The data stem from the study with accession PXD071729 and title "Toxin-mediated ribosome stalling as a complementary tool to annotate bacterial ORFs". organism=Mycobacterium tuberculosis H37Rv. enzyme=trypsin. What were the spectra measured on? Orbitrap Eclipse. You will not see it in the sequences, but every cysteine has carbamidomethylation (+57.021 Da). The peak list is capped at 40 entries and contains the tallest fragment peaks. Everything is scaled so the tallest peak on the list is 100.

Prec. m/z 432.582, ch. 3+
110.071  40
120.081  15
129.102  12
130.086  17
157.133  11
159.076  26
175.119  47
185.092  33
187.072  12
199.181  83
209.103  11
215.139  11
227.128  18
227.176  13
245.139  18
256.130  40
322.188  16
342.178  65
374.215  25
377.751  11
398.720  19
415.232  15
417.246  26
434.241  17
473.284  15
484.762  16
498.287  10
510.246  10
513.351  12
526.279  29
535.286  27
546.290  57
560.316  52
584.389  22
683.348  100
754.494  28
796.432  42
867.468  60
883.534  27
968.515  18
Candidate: LITTALHELER
Probability correct: 0.99
Elemental formula: C57H98N16O18
Intensity explained: 61%
Source protein: Steroid 3-ketoacyl-CoA thiolase (fadA5, I6XHI4)
Peak annotations:
110.071  40 H immonium
120.081  15 none
129.102  12 none
130.086  17 none
157.133  11 none
159.076  26 none
175.119  47 y1
185.092  33 none
187.072  12 none
199.181  83 a2
209.103  11 none
215.139  11 internal IT
227.128  18 none
227.176  13 b2
245.139  18 none
256.130  40 none
322.188  16 internal ALH
342.178  65 y5^2
374.215  25 none
377.751  11 none
398.720  19 y6^2
415.232  15 none
417.246  26 y3
434.241  17 y7^2
473.284  15 none
484.762  16 y8^2
498.287  10 none
510.246  10 none
513.351  12 none
526.279  29 y9-18^2
535.286  27 y9^2
546.290  57 y4
560.316  52 none
584.389  22 none
683.348  100 y5
754.494  28 none
796.432  42 y6
867.468  60 y7
883.534  27 none
968.515  18 y8
Probably mixed in: DALIEGLALKPR (3+, m/z 432.59): b2 187.072, y4 513.351, y5 584.389, y7 754.494, y8 883.534